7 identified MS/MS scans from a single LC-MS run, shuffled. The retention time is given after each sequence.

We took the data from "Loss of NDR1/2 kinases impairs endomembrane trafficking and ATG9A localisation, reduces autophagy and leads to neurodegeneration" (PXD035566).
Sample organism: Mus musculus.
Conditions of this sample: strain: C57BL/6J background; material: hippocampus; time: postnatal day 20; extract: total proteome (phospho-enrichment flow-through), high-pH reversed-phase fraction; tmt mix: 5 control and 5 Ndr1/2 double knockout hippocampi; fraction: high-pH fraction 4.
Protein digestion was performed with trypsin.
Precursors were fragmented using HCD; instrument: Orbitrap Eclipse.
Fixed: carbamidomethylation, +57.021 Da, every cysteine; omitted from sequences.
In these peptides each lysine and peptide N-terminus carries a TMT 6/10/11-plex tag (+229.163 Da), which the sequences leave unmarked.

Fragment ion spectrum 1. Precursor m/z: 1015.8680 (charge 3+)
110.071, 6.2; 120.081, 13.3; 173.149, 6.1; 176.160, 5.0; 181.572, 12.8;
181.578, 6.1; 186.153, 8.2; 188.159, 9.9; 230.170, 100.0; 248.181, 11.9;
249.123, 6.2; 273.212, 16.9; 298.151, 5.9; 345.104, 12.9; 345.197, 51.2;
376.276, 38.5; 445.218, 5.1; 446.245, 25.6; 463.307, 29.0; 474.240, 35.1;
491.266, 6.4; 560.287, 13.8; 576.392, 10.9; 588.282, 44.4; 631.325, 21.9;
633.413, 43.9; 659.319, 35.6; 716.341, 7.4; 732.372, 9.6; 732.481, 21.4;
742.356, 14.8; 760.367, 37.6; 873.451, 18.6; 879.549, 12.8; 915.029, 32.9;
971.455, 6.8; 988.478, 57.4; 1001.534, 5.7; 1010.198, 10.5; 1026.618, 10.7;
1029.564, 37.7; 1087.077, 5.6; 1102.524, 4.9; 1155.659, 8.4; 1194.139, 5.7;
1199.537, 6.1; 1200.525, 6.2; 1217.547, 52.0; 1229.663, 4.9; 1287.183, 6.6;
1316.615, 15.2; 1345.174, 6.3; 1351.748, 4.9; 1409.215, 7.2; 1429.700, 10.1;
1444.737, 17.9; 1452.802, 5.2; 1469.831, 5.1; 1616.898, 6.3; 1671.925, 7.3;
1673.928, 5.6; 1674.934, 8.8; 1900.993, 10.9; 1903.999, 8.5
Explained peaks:
y1 +K	376.28
y2 +S	463.31
y3 +L	576.39
y4 +G	633.41
y5 +V	732.48
y6 +F	879.55
y7 +F	1026.62
y8 +E	1155.66
y11 +TGR	1469.83
y12 +F	1616.90
y14(2+) +VL	915.03
y17(2+) +GGD	1029.56
y18(2+) +D	1087.08
y20(2+) +TL	1194.14
y21(2+) +A	1229.66
b1 +D	345.20
b2 +E	474.24
b3 +N	588.28
b4 +A	659.32
b5 +T	760.37
b6 +L	873.45
b7 +D	988.48
b9 +GG	1102.52
b10 +D	1217.55
b11 +V	1316.62
b12 +L	1429.70
y10-NH3	1351.75
y11-NH3	1452.80
b5-H2O	742.36
b7-NH3	971.46
b10-H2O	1199.54
b10-NH3	1200.53
a2	446.25
a3	560.29
a4	631.33
a5	732.37
parent-NH3(3+)	1010.20
int. FT	249.12
int. DGGD	345.10
Imm-F	120.08
cleaved tag	230.17
Ranking:
#1 DENATLDGGDVLFTGREFFVGLSK (99%)
RT: 149.3 min

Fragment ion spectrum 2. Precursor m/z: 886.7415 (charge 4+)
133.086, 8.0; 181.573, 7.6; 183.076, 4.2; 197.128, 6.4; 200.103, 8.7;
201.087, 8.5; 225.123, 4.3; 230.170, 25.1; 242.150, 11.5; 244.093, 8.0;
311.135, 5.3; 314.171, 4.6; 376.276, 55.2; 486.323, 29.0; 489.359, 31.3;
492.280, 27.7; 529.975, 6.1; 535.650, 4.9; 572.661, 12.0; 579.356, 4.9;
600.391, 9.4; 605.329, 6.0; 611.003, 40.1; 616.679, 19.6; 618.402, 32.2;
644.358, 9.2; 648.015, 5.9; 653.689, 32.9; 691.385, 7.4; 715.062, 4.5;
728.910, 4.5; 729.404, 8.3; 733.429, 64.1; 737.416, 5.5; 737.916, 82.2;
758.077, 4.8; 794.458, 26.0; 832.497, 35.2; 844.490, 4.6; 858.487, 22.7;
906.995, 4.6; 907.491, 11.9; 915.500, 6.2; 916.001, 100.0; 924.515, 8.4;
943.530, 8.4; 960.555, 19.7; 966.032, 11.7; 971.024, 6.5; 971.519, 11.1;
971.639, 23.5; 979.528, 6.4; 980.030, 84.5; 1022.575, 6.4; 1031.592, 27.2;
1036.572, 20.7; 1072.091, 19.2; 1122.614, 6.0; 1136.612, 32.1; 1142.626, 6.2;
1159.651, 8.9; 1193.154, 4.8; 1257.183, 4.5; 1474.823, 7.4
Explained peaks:
y1 +K	376.28
y2 +L	489.36
y3 +E	618.40
y4 +D	733.43
y5 +V	832.50
y6 +Q	960.56
y7 +A	1031.59
y8 +Q	1159.65
b4	971.64
b4(2+)	486.32
b6(2+) +GE	579.36
b9 +TTD	1474.82
b9(2+)	737.92
b9(3+)	492.28
b10(2+) +L	794.46
b10(3+)	529.98
b11(2+) +Q	858.49
b11(3+)	572.66
b12(2+) +D	916.00
b12(3+)	611.00
b13(2+) +Q	980.03
b13(3+)	653.69
b14(2+) +I	1036.57
b14(3+)	691.39
b15(2+) +A	1072.09
b15(3+)	715.06
b16(2+) +E	1136.61
b16(3+)	758.08
b17(2+) +L	1193.15
b18(2+) +Q	1257.18
y3-H2O	600.39
y6-NH3	943.53
y8-NH3	1142.63
b9-H2O(2+)	728.91
b9-NH3(2+)	729.40
b12-H2O(2+)	907.00
b12-NH3(2+)	907.49
b13-H2O(2+)	971.02
b13-NH3(2+)	971.52
int. AE-H2O	183.08
int. QA	200.10
int. AE	201.09
int. LQ	242.15
int. QD	244.09
int. IAE	314.17
cleaved tag	230.17
Ranking:
#1 RKLDGETTDLQDQIAELQAQVDELK (99%)
RT: 140.2 min

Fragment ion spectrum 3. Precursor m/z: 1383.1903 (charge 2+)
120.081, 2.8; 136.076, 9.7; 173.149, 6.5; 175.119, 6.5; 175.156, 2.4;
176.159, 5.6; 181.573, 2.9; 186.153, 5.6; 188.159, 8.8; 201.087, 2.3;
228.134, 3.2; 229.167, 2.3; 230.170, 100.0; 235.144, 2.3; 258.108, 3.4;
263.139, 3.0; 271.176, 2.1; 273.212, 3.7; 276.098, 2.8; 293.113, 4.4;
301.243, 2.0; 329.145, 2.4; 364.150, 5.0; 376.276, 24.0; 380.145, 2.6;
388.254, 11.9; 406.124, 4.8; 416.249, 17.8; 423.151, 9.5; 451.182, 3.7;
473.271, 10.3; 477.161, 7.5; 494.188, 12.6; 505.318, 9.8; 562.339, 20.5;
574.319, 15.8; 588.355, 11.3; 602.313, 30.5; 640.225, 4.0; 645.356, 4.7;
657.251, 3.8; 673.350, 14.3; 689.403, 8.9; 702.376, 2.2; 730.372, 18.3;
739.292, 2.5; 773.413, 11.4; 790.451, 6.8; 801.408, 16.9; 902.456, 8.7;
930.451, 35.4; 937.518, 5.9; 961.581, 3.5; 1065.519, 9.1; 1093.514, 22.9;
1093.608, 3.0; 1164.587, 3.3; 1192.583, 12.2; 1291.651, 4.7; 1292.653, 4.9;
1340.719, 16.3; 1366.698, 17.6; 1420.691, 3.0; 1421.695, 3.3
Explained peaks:
y1 +K	376.28
y2 +E	505.32
b1 +W	416.25
b2 +G	473.27
b3 +E	602.31
b4 +A	673.35
b5 +G	730.37
b6 +A	801.41
b7 +E	930.45
b8 +Y	1093.51
b9 +V	1192.58
b10 +V	1291.65
b11 +E	1420.69
y3-CH4SO	588.36
y4-CH4SO	689.40
y5-CH4SO	790.45
y6-CH4SO	937.52
y8-CH4SO	1093.61
a1	388.25
a3	574.32
a4	645.36
a5	702.38
a6	773.41
a7	902.46
a8	1065.52
a9	1164.59
int. EA	201.09
int. YV-CO	235.14
int. GEA	258.11
int. YV	263.14
int. EY	293.11
int. EAGA	329.15
int. AEY	364.15
Imm-F	120.08
Imm-Y	136.08
cleaved tag	230.17
b10+i	1292.65
b11+i	1421.70
Ranking:
#1 WGEAGAEYVVESTGVFTTM[Oxidation]EK (99%)
RT: 163.3 min

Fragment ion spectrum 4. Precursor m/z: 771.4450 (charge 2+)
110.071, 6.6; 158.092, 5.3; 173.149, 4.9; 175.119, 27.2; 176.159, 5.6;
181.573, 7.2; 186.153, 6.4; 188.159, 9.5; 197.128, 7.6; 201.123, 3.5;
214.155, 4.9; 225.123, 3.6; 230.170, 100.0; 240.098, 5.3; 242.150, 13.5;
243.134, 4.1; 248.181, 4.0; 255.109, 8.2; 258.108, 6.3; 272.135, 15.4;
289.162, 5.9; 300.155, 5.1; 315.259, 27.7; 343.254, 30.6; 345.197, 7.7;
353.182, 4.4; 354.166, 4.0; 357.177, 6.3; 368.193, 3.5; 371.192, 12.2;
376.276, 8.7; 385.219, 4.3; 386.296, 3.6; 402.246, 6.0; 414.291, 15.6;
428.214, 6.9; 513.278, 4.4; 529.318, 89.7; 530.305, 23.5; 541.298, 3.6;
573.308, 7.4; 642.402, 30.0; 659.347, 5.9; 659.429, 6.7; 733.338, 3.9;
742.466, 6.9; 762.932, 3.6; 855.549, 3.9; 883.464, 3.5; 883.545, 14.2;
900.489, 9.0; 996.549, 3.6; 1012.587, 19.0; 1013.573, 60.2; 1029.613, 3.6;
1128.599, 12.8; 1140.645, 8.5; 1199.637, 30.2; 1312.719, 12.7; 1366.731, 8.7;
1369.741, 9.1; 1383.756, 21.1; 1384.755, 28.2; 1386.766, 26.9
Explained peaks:
y1 +R	175.12
y2 +N	289.16
y3 +L	402.25
y4 +Q	530.31
y5 +E	659.35
y7 +QI	900.49
y8 +I	1013.57
y9 +D	1128.60
y10 +A	1199.64
b1 +L	343.25
b2 +A	414.29
b3 +D	529.32
b4 +I	642.40
b6 +QI	883.55
b7 +E	1012.59
b8 +Q	1140.65
y1-NH3	158.09
y2-NH3	272.14
y3-NH3	385.22
y4-NH3	513.28
y7-NH3	883.46
y8-NH3	996.55
a1	315.26
a2	386.30
a6	855.55
parent-NH3(2+)	762.93
int. IQ-CO	214.16
int. IE-H2O	225.12
int. EQ-H2O	240.10
int. IQ	242.15
int. IE	243.13
int. EQ	258.11
int. ADI	300.16
int. QIE-H2O	353.18
int. DIQ	357.18
int. QIE	371.19
int. ADIQ	428.21
cleaved tag	230.17
Ranking:
#1 LADIQIEQLNR (99%)
RT: 98.5 min

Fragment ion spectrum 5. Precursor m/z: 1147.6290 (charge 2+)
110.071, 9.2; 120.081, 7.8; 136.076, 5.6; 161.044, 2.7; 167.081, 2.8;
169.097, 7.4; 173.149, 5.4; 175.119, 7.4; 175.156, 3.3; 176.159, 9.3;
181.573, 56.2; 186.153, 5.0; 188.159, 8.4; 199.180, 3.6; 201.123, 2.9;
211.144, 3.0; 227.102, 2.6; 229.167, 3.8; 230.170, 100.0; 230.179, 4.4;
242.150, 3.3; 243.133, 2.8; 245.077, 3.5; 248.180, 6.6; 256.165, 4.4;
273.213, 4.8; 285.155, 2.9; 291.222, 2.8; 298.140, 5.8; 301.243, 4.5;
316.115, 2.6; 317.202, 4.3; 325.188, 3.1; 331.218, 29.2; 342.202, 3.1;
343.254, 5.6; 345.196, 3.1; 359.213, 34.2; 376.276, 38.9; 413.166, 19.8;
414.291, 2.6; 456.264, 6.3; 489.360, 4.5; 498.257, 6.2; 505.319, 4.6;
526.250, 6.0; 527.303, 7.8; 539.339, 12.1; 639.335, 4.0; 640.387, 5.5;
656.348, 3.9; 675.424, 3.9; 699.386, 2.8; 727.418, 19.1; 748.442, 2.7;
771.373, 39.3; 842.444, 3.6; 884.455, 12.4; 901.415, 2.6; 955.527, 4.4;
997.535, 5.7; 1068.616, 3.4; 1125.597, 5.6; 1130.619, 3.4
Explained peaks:
y1 +K	376.28
y2 +Y	539.34
y3 +T	640.39
y4 +S	727.42
y5 +D	842.44
y6 +L	955.53
y7 +L	1068.62
b1 +E	359.21
b2 +P	456.26
b3 +A	527.30
b4 +E	656.35
b5 +D	771.37
b6 +I	884.46
b7 +L	997.54
b8 +Q	1125.60
a1	331.22
int. PAE	298.14
int. AED	316.12
int. DIL	342.20
int. PAED	413.17
int. PAEDI	526.25
int. PAEDIL	639.34
Imm-Y	136.08
cleaved tag	230.17
Ranking:
#1 EPAEDILQTLLDSTYK (99%)
RT: 164.6 min

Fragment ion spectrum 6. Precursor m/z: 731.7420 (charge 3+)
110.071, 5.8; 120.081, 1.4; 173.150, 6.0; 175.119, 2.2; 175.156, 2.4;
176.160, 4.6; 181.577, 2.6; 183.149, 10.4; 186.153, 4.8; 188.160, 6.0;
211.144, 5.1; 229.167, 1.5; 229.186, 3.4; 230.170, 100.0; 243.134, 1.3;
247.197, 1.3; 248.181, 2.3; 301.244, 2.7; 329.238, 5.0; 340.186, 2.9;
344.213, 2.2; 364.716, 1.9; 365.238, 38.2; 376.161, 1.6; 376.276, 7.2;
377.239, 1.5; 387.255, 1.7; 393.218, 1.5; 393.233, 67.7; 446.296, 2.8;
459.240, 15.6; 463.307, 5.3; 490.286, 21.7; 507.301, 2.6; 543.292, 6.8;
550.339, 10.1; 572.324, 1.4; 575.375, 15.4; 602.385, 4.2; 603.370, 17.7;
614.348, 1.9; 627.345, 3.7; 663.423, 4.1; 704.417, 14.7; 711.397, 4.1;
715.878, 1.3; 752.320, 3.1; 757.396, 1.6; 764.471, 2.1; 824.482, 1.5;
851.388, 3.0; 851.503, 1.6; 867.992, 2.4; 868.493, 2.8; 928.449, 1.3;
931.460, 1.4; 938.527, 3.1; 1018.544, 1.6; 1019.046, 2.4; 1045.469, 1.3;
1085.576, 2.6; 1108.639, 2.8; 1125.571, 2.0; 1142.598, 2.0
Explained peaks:
y1 +K	376.28
y2 +S	463.31
y3 +S	550.34
y4 +L	663.42
y5 +T	764.47
y6 +S	851.50
y7 +S	938.53
y9 +GI	1108.64
y14(2+)	867.99
b1 +N	344.21
b2 +D	459.24
b3 +L	572.32
b4(2+) +R	364.72
b7 +IED	1085.58
b7(2+)	543.29
b8 +G	1142.60
b4-NH3	711.40
b5-NH3	824.48
b8-NH3	1125.57
cleaved tag	230.17
y14(2+)+i	868.49
Ranking:
#1 NDLRIEDGISSTLSSK (99%)
RT: 92.2 min

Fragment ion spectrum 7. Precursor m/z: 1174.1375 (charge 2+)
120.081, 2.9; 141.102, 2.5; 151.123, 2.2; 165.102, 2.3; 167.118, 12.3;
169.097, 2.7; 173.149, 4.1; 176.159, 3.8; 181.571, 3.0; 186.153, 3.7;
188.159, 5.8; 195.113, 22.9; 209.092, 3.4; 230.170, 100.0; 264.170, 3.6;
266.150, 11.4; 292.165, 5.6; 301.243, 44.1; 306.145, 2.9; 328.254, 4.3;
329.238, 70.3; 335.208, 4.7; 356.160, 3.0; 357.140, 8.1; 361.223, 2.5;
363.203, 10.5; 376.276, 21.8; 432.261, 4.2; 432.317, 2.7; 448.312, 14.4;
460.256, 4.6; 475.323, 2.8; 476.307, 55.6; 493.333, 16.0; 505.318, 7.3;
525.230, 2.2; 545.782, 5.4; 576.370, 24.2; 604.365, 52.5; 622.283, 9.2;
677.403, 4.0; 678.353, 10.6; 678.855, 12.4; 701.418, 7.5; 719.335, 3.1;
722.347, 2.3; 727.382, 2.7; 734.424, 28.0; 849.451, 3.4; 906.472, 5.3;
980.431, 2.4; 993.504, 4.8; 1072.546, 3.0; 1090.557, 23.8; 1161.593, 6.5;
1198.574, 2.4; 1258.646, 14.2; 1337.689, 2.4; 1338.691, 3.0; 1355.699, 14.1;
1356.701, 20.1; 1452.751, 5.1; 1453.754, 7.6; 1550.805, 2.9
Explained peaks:
y1 +K	376.28
y2 +E	505.32
y4 +AT	677.40
y5 +G	734.42
y6 +D	849.45
y7 +G	906.47
y8 +S	993.50
y9 +P	1090.56
y9(2+)	545.78
y10 +A	1161.59
y11 +P	1258.65
y12 +P	1355.70
y12(2+)	678.35
y13 +P	1452.75
b1 +V	329.24
b2 +F	476.31
b3 +Q	604.37
b4 +P	701.42
y9-H2O	1072.55
y12-H2O	1337.69
a1	301.24
a2	448.31
a3	576.37
int. PA-CO	141.10
int. PP-CO	167.12
int. PA	169.10
int. PP	195.11
int. PPA	266.15
int. PPP	292.17
int. PSGD	357.14
int. PPPA	363.20
int. PPPPA	460.26
int. PAPSGD	525.23
Imm-F	120.08
cleaved tag	230.17
y12(2+)+i	678.86
y12-H2O+i	1338.69
y12+i	1356.70
y13+i	1453.75
Ranking:
#1 VFQPPPPPPAPSGDGATEK (99%)
RT: 84.7 min